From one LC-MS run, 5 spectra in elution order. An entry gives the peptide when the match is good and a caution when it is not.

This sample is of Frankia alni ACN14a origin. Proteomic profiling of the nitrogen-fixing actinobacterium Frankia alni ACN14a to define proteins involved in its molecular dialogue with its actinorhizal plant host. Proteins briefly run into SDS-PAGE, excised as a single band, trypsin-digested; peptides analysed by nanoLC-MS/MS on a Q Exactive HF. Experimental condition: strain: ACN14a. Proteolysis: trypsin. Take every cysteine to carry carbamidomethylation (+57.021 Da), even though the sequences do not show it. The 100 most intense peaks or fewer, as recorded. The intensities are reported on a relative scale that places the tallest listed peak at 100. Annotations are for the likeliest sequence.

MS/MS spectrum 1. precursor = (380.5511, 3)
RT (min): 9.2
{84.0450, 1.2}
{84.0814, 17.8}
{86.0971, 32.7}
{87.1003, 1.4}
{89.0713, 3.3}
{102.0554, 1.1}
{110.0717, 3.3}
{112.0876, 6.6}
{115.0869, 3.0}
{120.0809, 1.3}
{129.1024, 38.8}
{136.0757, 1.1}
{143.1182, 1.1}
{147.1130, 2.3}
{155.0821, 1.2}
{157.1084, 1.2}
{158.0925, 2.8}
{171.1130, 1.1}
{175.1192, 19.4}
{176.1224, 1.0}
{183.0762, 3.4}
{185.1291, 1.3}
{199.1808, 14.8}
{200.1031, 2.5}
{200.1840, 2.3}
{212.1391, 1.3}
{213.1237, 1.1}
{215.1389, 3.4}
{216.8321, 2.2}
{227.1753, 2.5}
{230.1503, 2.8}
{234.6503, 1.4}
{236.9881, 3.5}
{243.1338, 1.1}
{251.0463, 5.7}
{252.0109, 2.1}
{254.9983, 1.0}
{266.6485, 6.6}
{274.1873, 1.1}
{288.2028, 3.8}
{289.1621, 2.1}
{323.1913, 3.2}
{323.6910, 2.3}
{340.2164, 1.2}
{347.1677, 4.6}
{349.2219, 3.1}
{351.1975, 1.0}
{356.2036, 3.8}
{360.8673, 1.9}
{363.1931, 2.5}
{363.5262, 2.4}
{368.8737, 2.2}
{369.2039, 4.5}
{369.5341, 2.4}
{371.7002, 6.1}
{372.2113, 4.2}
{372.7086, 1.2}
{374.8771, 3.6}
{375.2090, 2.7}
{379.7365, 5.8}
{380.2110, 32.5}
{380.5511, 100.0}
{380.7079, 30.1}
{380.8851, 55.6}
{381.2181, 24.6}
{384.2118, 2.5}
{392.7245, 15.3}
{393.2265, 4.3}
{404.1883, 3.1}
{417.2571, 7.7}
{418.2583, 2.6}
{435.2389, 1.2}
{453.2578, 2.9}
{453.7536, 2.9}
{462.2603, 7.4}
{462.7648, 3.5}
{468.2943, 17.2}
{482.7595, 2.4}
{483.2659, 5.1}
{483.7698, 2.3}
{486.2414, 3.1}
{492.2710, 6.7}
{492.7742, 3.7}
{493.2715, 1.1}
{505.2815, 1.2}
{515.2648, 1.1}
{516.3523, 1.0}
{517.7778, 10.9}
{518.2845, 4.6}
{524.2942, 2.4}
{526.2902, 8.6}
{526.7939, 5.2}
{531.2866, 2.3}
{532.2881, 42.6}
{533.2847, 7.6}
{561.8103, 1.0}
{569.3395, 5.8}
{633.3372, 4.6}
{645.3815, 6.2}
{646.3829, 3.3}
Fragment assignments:
- y1, 175.12
- y3, 347.17
- y7²⁺, 392.72
- b2, 200.10
- b3, 356.20
- b4, 453.26
- b5, 524.29
- b9²⁺, 483.27
- y1-H2O, 157.11
- y1-NH3, 158.09
- y4-NH3, 486.24
- y4-H2O²⁺, 243.13
- y7-NH3²⁺, 384.21
- y8-NH3²⁺, 462.26
- y9-NH3²⁺, 526.29
- b2-NH3, 183.08
- p-NH3³⁺, 374.88
- p³⁺, 380.55
- imm. Q-NH3, 84.05
- imm. L/I, 86.10
- imm. R-NH3, 112.09
- imm. L/I iso1, 87.10
- y1 iso1, 176.12
- p-NH3³⁺ iso1, 375.21
- p³⁺ iso1, 380.89
- p³⁺ iso2, 381.22
- y7²⁺ iso1, 393.23
- y8-NH3²⁺ iso1, 462.76
- b9²⁺ iso1, 483.77
- y9-NH3²⁺ iso1, 526.79
Candidate sequences:
#1 AQRPALRGDR | 99%
Formula: C46H82N20O14
Bond coverage: 6 of 9
Species: Frankia alni
Order taken from the database: A1-Q2, L6-R7, G8-D9

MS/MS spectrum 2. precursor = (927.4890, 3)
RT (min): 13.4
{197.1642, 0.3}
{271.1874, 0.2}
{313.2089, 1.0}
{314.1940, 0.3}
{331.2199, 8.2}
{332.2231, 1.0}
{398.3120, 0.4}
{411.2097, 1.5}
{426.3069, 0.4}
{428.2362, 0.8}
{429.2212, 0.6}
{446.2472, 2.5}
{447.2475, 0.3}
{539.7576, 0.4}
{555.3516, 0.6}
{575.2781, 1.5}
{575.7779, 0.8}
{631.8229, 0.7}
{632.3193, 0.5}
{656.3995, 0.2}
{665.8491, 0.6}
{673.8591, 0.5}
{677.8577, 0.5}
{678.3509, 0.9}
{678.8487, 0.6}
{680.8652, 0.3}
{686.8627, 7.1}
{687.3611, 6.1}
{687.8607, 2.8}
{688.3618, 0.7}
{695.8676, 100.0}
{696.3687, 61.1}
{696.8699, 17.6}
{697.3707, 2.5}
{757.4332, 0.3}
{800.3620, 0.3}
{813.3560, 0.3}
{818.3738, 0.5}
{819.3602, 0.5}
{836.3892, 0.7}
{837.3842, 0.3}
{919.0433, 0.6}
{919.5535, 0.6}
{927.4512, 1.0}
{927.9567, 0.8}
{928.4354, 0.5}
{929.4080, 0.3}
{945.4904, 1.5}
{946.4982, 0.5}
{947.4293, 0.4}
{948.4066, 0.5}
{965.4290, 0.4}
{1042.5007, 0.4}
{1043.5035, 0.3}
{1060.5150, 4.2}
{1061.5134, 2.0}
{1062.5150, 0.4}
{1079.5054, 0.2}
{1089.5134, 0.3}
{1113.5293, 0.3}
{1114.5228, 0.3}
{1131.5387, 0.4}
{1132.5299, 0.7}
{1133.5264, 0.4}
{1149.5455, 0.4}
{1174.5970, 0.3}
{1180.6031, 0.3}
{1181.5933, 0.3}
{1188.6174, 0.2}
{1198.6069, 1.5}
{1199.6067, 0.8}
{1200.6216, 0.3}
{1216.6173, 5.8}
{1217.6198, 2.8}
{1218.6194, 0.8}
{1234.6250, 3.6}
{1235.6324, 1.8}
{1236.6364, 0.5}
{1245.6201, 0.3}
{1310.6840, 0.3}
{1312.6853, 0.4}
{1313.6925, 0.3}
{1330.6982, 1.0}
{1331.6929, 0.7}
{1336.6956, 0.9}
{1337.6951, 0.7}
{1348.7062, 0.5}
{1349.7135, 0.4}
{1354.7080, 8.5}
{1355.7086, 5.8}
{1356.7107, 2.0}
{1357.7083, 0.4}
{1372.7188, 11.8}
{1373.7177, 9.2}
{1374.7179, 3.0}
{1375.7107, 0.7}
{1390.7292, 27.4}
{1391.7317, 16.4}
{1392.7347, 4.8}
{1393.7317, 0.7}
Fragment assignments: no ion series assigned
Candidate sequences: no peptide assigned

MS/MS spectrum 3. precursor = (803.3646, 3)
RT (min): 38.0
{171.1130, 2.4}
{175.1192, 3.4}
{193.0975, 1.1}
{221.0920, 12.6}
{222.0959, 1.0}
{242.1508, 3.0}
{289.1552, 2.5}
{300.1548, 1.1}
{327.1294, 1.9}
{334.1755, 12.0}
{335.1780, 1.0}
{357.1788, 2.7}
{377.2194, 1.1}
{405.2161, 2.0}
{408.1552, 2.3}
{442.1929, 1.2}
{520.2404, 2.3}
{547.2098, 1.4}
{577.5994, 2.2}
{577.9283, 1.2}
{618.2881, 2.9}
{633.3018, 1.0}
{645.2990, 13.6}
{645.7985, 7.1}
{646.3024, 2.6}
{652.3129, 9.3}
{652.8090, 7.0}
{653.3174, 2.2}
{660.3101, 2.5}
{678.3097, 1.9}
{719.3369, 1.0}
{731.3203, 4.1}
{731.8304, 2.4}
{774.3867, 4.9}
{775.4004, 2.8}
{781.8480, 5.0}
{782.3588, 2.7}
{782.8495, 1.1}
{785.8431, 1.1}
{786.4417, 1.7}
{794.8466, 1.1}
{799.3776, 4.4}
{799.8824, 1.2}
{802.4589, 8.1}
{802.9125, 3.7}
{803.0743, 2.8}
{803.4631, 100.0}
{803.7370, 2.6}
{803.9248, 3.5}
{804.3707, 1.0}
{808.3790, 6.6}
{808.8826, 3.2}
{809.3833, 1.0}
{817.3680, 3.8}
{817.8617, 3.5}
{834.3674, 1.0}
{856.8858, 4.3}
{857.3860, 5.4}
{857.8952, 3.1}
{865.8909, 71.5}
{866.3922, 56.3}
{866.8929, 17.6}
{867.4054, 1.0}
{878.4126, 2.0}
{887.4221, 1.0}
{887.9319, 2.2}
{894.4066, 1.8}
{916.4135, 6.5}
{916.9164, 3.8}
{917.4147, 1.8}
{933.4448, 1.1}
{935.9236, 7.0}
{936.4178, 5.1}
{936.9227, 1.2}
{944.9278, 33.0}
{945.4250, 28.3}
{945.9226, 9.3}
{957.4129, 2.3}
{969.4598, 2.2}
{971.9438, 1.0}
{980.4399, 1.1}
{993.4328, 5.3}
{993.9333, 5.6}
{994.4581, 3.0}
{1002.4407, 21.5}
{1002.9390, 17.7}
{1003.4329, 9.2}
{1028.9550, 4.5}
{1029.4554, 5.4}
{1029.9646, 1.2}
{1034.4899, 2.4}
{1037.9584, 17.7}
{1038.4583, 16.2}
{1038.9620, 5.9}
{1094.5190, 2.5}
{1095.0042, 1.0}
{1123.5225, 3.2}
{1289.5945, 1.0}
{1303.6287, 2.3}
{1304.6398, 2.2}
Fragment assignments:
- y6, 618.29
- y7, 774.39
- y12, 1289.59
- y12²⁺, 645.30
- y14²⁺, 731.32
- y15²⁺, 781.85
- y16²⁺, 817.37
- y17²⁺, 865.89
- y18²⁺, 916.41
- y19²⁺, 944.93
- y20²⁺, 1002.44
- y21²⁺, 1037.96
- b2, 221.09
- b3, 334.18
- b4, 405.22
- b5, 520.24
- b7, 678.31
- y17-H2O²⁺, 856.89
- y17-NH3²⁺, 857.39
- y19-H2O²⁺, 935.92
- y20-H2O²⁺, 993.43
- y21-H2O²⁺, 1028.96
- a2, 193.10
- a4, 377.22
- internal GL, 171.11
- internal GLA, 242.15
- internal LAD, 300.15
- internal GLAD, 357.18
- internal PATGD, 442.19
- b2 iso1, 222.10
- b3 iso1, 335.18
- y12²⁺ iso1, 645.80
- y12²⁺ iso2, 646.30
- y17-NH3²⁺ iso1, 857.90
- y17²⁺ iso1, 866.39
- y17²⁺ iso2, 866.89
- y18²⁺ iso1, 916.92
- y18²⁺ iso2, 917.41
- y19-H2O²⁺ iso1, 936.42
- y19-H2O²⁺ iso2, 936.92
- y19²⁺ iso1, 945.43
- y19²⁺ iso2, 945.92
- y20-H2O²⁺ iso1, 993.93
- y20²⁺ iso1, 1002.94
- y20²⁺ iso2, 1003.43
- y21-H2O²⁺ iso1, 1029.46
- y21-H2O²⁺ iso2, 1029.96
- y21²⁺ iso1, 1038.46
- y21²⁺ iso2, 1038.96
Candidate sequences:
#1 YGLADGTPATGDMTAPDRGVGRDD | 99%
Formula: C98H154N30O39S
Bond coverage: 12 of 23
Species: Frankia alni
Order taken from the database: Y1-G2, G11-D12, M13-D17, G19-D24

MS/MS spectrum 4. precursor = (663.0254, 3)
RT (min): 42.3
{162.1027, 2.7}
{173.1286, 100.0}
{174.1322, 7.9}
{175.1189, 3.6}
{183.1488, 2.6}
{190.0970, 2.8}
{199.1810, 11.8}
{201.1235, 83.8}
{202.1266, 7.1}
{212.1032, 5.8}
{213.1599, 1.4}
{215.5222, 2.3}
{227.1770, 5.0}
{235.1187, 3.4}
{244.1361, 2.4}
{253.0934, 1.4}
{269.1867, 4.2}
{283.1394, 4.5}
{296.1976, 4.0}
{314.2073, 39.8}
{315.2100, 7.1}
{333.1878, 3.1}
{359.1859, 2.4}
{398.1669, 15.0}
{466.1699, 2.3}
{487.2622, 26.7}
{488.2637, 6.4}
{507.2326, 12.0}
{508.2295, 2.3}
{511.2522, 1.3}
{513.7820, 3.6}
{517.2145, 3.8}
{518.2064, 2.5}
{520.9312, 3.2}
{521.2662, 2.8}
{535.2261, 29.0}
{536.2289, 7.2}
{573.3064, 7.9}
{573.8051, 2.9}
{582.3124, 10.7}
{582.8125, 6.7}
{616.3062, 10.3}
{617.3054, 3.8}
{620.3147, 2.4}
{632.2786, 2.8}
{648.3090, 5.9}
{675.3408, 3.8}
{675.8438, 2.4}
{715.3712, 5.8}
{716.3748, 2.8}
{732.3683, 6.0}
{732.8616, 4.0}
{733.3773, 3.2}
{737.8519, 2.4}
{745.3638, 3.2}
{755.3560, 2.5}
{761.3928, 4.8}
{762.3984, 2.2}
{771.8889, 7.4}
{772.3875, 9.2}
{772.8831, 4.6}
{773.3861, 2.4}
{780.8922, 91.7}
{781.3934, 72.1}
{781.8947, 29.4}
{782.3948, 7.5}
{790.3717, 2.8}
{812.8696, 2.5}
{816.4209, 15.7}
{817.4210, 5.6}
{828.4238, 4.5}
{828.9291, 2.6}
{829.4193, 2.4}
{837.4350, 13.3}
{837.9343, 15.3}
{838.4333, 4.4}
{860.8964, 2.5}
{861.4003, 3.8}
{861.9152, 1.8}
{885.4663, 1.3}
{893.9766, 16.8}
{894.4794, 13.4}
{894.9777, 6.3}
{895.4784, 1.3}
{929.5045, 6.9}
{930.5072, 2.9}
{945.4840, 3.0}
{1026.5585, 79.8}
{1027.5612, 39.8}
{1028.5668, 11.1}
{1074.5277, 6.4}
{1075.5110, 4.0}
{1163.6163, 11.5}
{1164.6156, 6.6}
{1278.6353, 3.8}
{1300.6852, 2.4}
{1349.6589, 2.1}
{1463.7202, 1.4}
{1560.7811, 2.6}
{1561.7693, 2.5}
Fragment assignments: no ion series assigned
Candidate sequences: unidentified

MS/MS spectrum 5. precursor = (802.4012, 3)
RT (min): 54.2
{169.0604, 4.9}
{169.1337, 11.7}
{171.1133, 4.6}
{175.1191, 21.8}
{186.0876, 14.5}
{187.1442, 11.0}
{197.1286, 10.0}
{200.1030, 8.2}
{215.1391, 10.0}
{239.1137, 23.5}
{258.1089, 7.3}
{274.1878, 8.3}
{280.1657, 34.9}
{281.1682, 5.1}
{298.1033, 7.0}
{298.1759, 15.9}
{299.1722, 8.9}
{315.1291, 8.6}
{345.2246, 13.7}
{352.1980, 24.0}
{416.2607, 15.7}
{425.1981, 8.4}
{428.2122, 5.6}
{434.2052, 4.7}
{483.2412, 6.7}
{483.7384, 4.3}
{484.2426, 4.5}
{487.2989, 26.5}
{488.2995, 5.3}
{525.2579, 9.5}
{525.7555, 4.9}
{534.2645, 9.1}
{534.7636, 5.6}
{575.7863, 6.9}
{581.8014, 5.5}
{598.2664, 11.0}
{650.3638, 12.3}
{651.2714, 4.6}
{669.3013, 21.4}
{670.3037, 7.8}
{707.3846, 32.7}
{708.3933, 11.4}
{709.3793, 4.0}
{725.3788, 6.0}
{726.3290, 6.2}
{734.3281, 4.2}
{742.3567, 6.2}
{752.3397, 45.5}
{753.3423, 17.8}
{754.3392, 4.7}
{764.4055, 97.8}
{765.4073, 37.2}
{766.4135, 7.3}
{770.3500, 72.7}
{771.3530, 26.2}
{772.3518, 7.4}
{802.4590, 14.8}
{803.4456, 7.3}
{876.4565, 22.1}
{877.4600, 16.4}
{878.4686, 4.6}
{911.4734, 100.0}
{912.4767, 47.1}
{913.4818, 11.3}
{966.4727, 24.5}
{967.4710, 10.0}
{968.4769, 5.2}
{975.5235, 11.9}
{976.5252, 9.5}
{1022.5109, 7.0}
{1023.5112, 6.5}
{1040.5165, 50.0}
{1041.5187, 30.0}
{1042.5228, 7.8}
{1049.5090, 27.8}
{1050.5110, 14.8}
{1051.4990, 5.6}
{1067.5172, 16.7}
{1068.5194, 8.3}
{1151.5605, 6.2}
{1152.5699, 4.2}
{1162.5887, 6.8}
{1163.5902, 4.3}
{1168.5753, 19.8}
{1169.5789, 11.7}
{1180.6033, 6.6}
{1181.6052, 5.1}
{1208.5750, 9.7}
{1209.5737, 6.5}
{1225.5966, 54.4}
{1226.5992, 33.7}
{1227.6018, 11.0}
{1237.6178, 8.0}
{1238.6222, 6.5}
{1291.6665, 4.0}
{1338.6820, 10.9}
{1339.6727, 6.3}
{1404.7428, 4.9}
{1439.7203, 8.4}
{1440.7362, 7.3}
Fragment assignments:
- y1, 175.12
- y2, 274.19
- y3, 345.22
- y4, 416.26
- y5, 487.30
- y6, 650.36
- y7, 707.38
- y8, 764.41
- y9, 911.47
- y10, 1040.52
- y11, 1168.58
- y12, 1225.60
- y13, 1338.68
- y14, 1439.72
- b2, 239.11
- b3, 352.20
- b4, 483.24
- b5, 598.27
- b6, 669.30
- b7, 770.35
- b8²⁺, 434.21
- b9, 966.47
- b10, 1067.52
- b10²⁺, 534.26
- b11, 1180.60
- b12, 1237.62
- y10-H2O, 1022.51
- y11-H2O²⁺, 575.79
- y12-NH3, 1208.58
- b7-H2O, 752.34
- b8-H2O²⁺, 425.20
- b10-H2O, 1049.51
- b10-H2O²⁺, 525.26
- b11-H2O, 1162.59
- b11-H2O²⁺, 581.80
- a7, 742.36
- internal PV-CO, 169.13
- internal LG, 171.11
- internal GQ, 186.09
- internal TL-CO, 187.14
- internal PV, 197.13
- internal TL, 215.14
- internal QE, 258.11
- internal TPV-H2O, 280.17
- internal TPV, 298.18
- internal LGQ, 299.17
- internal GQE, 315.13
- internal LGQE, 428.21
- internal TPV-H2O iso1, 281.17
- b4 iso1, 484.24
- y5 iso1, 488.30
- b10-H2O²⁺ iso1, 525.76
- b10²⁺ iso1, 534.76
- b6 iso1, 670.30
- y7 iso1, 708.39
- b7-H2O iso1, 753.34
- b7-H2O iso2, 754.34
- y8 iso1, 765.41
- y8 iso2, 766.41
- b7 iso1, 771.35
- b7 iso2, 772.35
- y9 iso1, 912.48
- y9 iso2, 913.48
- b9 iso1, 967.47
- b9 iso2, 968.48
- y10-H2O iso1, 1023.51
- y10 iso1, 1041.52
- y10 iso2, 1042.52
- b10-H2O iso1, 1050.51
- b10 iso1, 1068.52
- b11-H2O iso1, 1163.59
- y11 iso1, 1169.58
- b11 iso1, 1181.61
- y12-NH3 iso1, 1209.57
- y12 iso1, 1226.60
- y12 iso2, 1227.60
- b12 iso1, 1238.62
- y14 iso1, 1440.74
Candidate sequences:
#1 THLMDATPVTLGQEFGGYAAAVR | 99%
Formula: C106H165N29O33S
Bond coverage: 21 of 22
Species: Frankia alni
Order taken from the database: T1-H2